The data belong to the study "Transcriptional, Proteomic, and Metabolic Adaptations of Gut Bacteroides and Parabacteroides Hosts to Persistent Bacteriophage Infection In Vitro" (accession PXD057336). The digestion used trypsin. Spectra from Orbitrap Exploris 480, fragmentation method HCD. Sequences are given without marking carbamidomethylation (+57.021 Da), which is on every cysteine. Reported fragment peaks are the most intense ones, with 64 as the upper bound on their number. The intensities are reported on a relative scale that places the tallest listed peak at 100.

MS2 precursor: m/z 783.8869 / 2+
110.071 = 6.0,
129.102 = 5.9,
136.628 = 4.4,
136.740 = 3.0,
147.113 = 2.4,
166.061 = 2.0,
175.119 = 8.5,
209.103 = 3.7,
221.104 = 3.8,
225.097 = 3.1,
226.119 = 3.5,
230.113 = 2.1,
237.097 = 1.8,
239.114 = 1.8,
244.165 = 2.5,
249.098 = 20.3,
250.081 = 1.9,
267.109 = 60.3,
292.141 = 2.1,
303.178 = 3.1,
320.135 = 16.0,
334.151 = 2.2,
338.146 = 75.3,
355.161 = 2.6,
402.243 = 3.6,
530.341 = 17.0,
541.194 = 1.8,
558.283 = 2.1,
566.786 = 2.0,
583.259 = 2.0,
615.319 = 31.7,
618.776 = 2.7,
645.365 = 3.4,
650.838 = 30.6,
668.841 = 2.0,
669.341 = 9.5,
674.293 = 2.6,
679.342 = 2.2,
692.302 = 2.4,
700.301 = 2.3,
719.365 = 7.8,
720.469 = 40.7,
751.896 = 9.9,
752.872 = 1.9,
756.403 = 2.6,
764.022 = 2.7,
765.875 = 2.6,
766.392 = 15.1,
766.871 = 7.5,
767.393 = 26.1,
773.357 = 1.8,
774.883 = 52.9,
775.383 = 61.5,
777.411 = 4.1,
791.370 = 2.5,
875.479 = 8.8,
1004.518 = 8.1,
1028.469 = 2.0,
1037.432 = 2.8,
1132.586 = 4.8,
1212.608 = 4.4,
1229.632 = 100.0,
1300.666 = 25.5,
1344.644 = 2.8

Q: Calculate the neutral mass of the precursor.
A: 1565.759 Da, i.e. (m/z − 1.00728) × 2.

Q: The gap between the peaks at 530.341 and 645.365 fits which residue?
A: gap=115.024; residue=aspartate (D); residue mass=115.027

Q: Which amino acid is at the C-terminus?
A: Arginine (R)

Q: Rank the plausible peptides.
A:
1. EHAPQEVMDKVQR - secure, 99%

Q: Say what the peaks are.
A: 1229.632 [y10]; 338.146 [b3]; 775.383 [p-NH3++]; 267.109 [b2]; 774.883 [p-H2O++]; 615.319 [y10++]; 650.838 [y11++]; 1300.666 [y11]; 249.098 [b2-H2O]; 530.341 [y4]; 320.135 [b3-H2O]; 875.479 [y7]; 175.119 [y1]; 1004.518 [y8]; 719.365 [y12++]; 110.071 [immonium H]; 1132.586 [y9]; 1212.608 [y10-NH3]; 209.103 [internal HA]; 402.243 [y3]; 226.119 [internal PQ]; 645.365 [y5]; 303.178 [y2]; 1037.432 [b9]; 674.293 [b6-H2O]; 355.161 [internal PQE]; 791.370 [b7]; 692.302 [b6]; 700.301 [internal PQEVMD]; 558.283 [y9-NH3++]; 566.786 [y9++]; 773.357 [b7-H2O]; 239.114 [a2]

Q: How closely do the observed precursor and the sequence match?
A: A theoretical m/z of 783.8883 puts the error at -1.8 ppm.

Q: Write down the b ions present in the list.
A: b2, b3, b6, b7 and b9.

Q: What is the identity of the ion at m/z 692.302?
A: Ion: b6. m/z: 692.302. Corresponds to the first 6 residues (EHAPQE), charge 1+.